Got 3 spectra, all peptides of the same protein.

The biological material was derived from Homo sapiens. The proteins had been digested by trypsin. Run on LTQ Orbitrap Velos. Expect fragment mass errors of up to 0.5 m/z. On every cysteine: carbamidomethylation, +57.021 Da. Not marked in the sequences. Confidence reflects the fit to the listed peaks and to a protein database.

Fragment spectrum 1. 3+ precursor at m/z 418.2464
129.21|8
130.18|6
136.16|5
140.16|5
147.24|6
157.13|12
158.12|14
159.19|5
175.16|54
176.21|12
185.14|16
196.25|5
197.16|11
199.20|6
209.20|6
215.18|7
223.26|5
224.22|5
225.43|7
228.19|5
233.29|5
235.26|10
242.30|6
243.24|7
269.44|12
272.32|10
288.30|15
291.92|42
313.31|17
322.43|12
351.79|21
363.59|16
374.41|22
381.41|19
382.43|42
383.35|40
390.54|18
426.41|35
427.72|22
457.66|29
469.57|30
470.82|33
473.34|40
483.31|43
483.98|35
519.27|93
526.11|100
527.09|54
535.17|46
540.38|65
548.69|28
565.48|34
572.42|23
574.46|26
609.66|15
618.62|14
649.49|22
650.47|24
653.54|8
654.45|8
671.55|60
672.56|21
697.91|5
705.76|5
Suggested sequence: [Formyl]-RQLRPTGQLR
Estimated probability: 85%
Not ruled out: none
What each peak is: 175.16 -> y1+, 288.30 -> y2+, 473.34 -> y4+, 574.46 -> y5+, 671.55 -> y6+, 470.82 -> y8++, 535.17 -> y9++, 185.14 -> b1+, 313.31 -> b2+, 426.41 -> b3+, 291.92 -> b4++, 483.31 -> b8++, 158.12 -> y1-NH3+, 672.56 -> y6+ isotope

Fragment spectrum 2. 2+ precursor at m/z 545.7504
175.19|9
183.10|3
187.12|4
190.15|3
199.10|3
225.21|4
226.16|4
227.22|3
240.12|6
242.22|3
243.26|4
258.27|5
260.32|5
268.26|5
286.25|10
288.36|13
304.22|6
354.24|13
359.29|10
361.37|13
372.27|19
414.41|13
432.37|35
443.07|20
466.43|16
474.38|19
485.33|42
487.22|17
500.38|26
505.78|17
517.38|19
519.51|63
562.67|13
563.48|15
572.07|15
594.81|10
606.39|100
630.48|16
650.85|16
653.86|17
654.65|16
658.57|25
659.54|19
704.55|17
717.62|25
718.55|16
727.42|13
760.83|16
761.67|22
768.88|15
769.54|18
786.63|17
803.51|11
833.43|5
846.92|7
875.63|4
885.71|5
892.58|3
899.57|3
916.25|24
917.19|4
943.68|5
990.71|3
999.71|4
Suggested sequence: [Formyl]-DNNLSCALR
Estimated probability: 90%
Not ruled out: none
What each peak is: 175.19 -> y1+, 288.36 -> y2+, 359.29 -> y3+, 519.51 -> y4+, 260.32 -> y4++, 606.39 -> y5+, 833.43 -> y7+, 474.38 -> y8++, 258.27 -> b2+, 372.27 -> b3+, 485.33 -> b4+, 803.51 -> b7+, 240.12 -> b2-H2O+, 354.24 -> b3-H2O+, 899.57 -> b8-NH3+

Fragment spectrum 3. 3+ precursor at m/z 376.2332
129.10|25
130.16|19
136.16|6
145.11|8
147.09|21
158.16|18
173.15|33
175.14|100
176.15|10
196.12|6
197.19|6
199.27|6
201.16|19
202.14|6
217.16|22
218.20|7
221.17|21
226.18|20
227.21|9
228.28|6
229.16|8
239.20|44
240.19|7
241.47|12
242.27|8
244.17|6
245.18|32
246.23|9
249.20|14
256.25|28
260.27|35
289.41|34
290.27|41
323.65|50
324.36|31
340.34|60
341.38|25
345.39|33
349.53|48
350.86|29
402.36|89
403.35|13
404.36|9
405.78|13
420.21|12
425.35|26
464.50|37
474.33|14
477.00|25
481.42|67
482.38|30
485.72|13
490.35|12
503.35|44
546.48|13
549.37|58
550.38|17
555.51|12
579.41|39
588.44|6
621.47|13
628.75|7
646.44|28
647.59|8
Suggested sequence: VRPKPFLNR
Estimated probability: 99%
Not ruled out: none
What each peak is: 175.14 -> y1+, 145.11 -> y2++, 402.36 -> y3+, 549.37 -> y4+, 646.44 -> y5+, 323.65 -> y5++, 256.25 -> b2+, 481.42 -> b4+, 241.47 -> b4++, 477.00 -> b8++, 158.16 -> y1-NH3+, 239.20 -> b2-NH3+, 403.35 -> y3+ isotope, 550.38 -> y4+ isotope, 647.59 -> y5+ isotope

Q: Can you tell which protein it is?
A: SH3 and PX domain-containing protein 2A (SH3PXD2A, Q5TCZ1).

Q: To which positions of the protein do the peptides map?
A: VRPKPFLNR (756-764), RQLRPTGQLR (780-789), DNNLSCALR (990-998).

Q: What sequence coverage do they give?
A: Coverage by residue: 28 of 1133 (2%).